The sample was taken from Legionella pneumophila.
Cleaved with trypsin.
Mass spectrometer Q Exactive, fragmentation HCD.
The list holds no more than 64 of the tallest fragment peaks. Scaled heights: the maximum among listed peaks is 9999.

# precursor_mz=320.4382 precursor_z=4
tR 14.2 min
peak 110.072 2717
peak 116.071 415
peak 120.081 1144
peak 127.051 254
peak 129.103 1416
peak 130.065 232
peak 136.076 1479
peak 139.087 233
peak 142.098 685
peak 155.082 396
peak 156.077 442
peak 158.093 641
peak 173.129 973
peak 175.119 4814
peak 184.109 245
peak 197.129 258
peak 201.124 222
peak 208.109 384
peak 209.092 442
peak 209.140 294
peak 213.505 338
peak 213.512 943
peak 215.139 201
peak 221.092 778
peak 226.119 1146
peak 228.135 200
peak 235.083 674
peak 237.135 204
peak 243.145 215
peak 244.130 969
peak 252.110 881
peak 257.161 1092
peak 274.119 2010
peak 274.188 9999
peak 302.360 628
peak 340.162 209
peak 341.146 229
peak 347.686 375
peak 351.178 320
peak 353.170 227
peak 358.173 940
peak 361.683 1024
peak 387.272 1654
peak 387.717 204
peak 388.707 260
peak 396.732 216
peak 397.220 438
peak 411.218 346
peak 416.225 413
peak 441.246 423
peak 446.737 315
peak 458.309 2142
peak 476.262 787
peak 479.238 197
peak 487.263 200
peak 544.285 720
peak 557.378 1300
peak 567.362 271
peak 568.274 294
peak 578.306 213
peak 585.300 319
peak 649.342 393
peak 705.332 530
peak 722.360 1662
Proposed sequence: DKNLNHVAIVR (95%)
Modifications: none
Calculated monoisotopic mass: 1277.7204 Da
Intensity explained: 64%
Bonds covered: 8 of 10
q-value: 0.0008
Observed mass: 1277.724 Da
Identified fragments:
175.119  y1
274.188  y2
387.272  y3
458.309  y4
557.378  y5
244.130  b2
358.173  b3
585.300  b5
722.360  b6
361.683  b6²⁺
411.218  b7²⁺
446.737  b8²⁺
158.093  y1-NH3
257.161  y2-NH3
226.119  b2-H2O
340.162  b3-H2O
341.146  b3-NH3
568.274  b5-NH3
705.332  b6-NH3
353.170  b6-NH3²⁺
209.140  internal HV-CO
228.135  internal NL
237.135  internal HV
243.145  internal KN
252.110  internal NH
351.178  internal NHV
479.238  internal NLNH
110.072  Imm-H